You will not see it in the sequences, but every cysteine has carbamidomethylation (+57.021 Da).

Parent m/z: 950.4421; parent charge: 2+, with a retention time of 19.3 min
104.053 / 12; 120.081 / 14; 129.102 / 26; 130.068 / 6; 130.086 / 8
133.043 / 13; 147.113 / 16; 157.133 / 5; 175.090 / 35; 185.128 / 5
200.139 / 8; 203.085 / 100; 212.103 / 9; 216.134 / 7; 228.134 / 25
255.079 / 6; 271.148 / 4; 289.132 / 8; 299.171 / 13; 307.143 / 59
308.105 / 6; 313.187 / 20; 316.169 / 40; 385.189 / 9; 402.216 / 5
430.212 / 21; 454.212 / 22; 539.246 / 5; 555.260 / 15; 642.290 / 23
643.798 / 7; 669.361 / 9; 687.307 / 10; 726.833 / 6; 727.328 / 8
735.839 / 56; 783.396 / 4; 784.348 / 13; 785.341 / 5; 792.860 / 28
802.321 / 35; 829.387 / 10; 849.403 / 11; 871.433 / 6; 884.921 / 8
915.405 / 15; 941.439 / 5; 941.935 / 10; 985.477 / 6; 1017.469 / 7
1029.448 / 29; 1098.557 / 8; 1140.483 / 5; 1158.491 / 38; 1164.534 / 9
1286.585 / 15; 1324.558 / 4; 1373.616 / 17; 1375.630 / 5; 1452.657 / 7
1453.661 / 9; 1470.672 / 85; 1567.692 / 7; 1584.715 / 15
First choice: MAINPSKENLCSTFCK, secure
Modifications: only the fixed ones
Formula: C79H130N22O26S3
Calculated mass: 1898.8689 Da
Error: +0.4 ppm
Bonds covered: 15 of 15
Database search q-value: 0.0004
From protein: Alpha-S2-casein (CSN1S2, P02663)
Position in protein: 41-56
Protein's organism: Bos taurus
Measured neutral mass: 1898.870 Da
Stretches of unproven order: none
Fragment annotation:
104.053 → immonium M
120.081 → immonium F
129.102 → y1-H2O
130.086 → y1-NH3
133.043 → immonium C(cam)
147.113 → y1
157.133 → int AI-CO
175.090 → a2
185.128 → int AI
200.139 → int IN-CO
203.085 → b2
212.103 → int NP
216.134 → int SK
228.134 → int IN
289.132 → y2-H2O
299.171 → int AIN
307.143 → y2
308.105 → int FC
313.187 → int PSK
316.169 → b3
402.216 → a4
430.212 → b4
454.212 → y3
555.260 → y4
642.290 → y5
643.798 → y10^2+
669.361 → int PSKENL
687.307 → y11^2+
726.833 → y12-H2O^2+
727.328 → y12-NH3^2+
735.839 → y12^2+
784.348 → y13-NH3^2+
792.860 → y13^2+
802.321 → y6
849.403 → y14^2+
871.433 → b8
884.921 → y15^2+
915.405 → y7
941.439 → precursor-H2O^2+
941.935 → precursor-NH3^2+
985.477 → b9
1029.448 → y8
1098.557 → b10
1140.483 → y9-H2O
1158.491 → y9
1286.585 → y10
1373.616 → y11
1452.657 → y12-H2O
1453.661 → y12-H2O iso1
1470.672 → y12
1567.692 → y13-NH3
1584.715 → y13

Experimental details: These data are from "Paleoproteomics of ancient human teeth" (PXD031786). Organism: Homo sapiens. Metaproteomes of ancient human teeth from historic sites were characterised by shotgun proteomics to identify human and microbial proteins and their origins. Several teeth were each analysed as multiple sub-samples, using an iterative database search strategy. Sample conditions: material: ancient tooth. Cleaved with trypsin. The data come from Orbitrap Exploris 480.